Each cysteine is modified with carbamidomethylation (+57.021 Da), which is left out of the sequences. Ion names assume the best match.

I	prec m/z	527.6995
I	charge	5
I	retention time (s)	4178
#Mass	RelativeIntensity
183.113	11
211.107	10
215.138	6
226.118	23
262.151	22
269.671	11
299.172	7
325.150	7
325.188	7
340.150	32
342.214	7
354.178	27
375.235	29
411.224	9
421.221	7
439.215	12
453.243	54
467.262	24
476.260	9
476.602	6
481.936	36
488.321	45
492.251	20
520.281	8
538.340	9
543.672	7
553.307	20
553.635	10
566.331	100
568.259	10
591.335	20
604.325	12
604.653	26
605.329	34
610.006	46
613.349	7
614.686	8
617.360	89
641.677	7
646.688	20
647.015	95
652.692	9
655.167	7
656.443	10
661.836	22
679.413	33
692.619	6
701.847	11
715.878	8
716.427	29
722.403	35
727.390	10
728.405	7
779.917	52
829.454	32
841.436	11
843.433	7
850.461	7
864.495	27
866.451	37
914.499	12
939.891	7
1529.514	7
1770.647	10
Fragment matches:
613.349  y4
727.390  y5 +N
841.436  y6 +N
421.221  y6++
722.403  y11++
481.936  y11+++
779.917  y12++ +D
520.281  y12+++
829.454  y13++ +V
553.307  y13+++
914.499  y15++ +GL
610.006  y15+++
652.692  y16+++ +Q
325.188  b3 +VPQ
453.243  b4 +Q
566.331  b5 +I
679.413  b6 +L
864.495  b8 +QG
538.340  a5
299.172  int(LQG)
354.178  int(PQQ)
467.262  int(PQQI)
Suggested sequence: VPQQILQGLVDVRIPHNNFYRK - 99%
PTMs: none
Chemical formula: C120H192N36O31
Theoretical neutral mass: 2633.4554 Da
Precursor error: +2.2 ppm
Share of listed intensity explained: 43%
Protein match: Monoacylglycerol lipase ABHD6 (ABHD6, Q9BV23)
Protein positions: 224-245
Observed mass: 2633.461 Da
Residues the ladder does not order: V1-Q3, V12-H16, F19-K22

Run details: The sample was sourced from Homo sapiens. The sample was digested using trypsin. Fragmentation type: HCD.